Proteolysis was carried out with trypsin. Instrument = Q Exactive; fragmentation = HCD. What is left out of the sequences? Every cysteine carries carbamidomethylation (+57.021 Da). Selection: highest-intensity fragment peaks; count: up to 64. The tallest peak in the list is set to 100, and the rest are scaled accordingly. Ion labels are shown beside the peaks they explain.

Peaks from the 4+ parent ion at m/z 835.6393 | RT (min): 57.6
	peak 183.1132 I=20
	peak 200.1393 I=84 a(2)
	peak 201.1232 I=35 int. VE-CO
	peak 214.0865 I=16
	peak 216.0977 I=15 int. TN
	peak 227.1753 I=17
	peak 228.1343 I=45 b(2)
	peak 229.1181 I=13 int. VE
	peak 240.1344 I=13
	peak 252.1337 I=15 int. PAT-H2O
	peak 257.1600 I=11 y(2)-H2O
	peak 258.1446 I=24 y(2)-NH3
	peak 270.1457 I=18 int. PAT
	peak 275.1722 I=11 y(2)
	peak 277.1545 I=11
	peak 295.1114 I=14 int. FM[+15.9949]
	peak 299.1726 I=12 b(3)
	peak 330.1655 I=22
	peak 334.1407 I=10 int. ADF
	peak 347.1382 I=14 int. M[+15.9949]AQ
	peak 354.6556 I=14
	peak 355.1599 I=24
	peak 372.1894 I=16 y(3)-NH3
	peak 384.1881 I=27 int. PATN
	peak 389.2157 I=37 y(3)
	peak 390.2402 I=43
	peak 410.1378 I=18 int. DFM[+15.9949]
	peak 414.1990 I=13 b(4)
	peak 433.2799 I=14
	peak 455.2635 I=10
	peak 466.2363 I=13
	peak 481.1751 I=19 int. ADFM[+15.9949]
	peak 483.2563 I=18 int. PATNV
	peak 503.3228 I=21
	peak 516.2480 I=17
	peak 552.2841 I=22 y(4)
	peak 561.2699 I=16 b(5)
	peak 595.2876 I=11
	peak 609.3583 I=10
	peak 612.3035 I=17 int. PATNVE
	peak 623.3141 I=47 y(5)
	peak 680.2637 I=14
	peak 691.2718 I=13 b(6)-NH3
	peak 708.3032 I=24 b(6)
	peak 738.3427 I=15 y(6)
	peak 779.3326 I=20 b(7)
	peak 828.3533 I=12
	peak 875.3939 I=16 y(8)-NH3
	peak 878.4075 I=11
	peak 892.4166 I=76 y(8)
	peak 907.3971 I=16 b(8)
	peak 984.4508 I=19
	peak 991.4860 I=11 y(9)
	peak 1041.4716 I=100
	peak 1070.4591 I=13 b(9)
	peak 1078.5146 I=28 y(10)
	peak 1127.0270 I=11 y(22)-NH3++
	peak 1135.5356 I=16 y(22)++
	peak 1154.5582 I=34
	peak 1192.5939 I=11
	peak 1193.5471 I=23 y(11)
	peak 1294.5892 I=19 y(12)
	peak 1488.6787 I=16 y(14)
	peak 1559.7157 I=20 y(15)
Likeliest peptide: NLADFM[+15.9949]AQYPATNVEVAGHTDSVGPDAYNQK, probability 0.99
Mass error: +3.9 ppm
Bonds covered: 20 of 30
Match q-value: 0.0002
Order not shown by the fragments: N1-L2, P10-V16, G18-H19, G24-P25, Q30-K31